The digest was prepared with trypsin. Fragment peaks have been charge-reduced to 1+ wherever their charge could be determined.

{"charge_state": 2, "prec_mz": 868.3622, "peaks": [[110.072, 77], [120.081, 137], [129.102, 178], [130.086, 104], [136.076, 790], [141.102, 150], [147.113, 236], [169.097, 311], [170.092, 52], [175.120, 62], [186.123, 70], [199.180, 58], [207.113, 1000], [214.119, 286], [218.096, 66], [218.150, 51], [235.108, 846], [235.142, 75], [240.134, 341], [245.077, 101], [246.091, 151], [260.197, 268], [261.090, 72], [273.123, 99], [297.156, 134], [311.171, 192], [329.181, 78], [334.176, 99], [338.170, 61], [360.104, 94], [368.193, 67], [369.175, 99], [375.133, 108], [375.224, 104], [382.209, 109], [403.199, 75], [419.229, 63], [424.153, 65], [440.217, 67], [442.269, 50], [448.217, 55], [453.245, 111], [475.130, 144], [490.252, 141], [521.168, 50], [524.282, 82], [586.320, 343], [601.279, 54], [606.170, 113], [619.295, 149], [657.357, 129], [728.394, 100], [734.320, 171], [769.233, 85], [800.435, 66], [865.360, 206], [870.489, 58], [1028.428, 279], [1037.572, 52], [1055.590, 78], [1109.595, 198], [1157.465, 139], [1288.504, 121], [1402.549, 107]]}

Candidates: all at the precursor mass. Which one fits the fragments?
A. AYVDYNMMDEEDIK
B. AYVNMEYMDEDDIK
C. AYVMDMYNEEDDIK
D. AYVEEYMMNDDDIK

Choose B, AYVNMEYMDEDDIK. Matching the b and y ions to the spectrum gives 6 for A, 14 for B, 8 for C and 7 for D.

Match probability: 99%
Assigned peaks: 129.10 (y1-18); 130.09 (y1-17); 136.08 (immonium Y); 147.11 (y1); 186.12 (int(VN-28)); 207.11 (a2); 214.12 (int(VN)); 218.10 (int(NM-28)); 235.11 (b2); 245.08 (int(DE)); 246.09 (int(NM)); 260.20 (y2); 261.09 (int(ME)); 334.18 (b3); 360.10 (int(DED)); 375.13 (int(NME)); 375.22 (y3); 424.15 (int(MEY)); 448.22 (b4); 475.13 (int(DEDD)); 490.25 (y4); 601.28 (y5-18); 619.30 (y5); 734.32 (y6); 865.36 (y7); 1028.43 (y8); 1157.47 (y9); 1288.50 (y10); 1402.55 (y11)